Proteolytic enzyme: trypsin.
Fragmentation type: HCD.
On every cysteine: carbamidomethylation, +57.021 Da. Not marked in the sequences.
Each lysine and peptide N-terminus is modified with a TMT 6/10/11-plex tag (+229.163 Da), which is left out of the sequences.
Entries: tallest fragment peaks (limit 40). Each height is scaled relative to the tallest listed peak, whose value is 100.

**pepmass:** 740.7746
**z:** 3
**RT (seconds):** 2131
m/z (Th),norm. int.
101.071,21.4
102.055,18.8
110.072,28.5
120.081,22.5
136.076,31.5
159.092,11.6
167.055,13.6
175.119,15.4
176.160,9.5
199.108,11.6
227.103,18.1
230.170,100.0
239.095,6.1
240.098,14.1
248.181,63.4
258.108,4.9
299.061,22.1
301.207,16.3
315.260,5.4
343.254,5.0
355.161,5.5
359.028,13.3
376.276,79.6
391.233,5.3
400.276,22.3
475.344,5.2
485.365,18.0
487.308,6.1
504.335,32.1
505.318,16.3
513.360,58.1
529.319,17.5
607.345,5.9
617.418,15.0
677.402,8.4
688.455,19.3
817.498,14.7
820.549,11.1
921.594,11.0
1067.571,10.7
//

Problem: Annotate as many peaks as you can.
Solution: 376.276 is y1+, 504.335 is y2+, 617.418 is y3+, 688.455 is y4+, 817.498 is y5+, 343.254 is b1+, 400.276 is b2+, 513.360 is b3+, 820.549 is b6+, 921.594 is b7+, 487.308 is y2-NH3+, 315.260 is a1+, 485.365 is a3+, 355.161 is int(PEQ), 101.071 is Imm-Q, 102.055 is Imm-E, 230.170 is whole tag

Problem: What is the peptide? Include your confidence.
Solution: LGLPPLTPEQQEALQK 0.99